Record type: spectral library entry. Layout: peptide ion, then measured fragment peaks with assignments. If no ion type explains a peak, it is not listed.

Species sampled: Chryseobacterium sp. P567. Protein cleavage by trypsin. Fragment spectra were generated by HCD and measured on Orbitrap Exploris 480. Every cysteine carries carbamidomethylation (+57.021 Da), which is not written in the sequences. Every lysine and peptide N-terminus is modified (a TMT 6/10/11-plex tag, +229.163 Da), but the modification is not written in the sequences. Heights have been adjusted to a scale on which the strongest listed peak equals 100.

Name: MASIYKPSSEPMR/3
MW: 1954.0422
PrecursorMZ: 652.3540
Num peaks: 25
136.076 11 Y immonium
158.092 8 y1-NH3
175.119 66 y1
230.170 100 whole tag
333.215 12 a1
361.211 24 b1
386.186 25 y3-NH3
403.212 60 y3
432.247 14 b2
519.280 20 b3
576.846 66 b6(2+)
580.818 9 y8(2+)
632.363 21 b4
646.351 15 precursor-H2O(3+)
662.349 13 y9(2+)
668.888 9 b8(2+)
712.405 14 b9(2+)
762.411 18 y11(2+)
776.925 82 b10(2+)
795.423 14 b5
797.925 22 y12(2+)
803.371 61 y7
825.451 10 b11(2+)
890.965 18 b12(2+)
1323.690 10 y9
Estimated confidence: very strong, 99%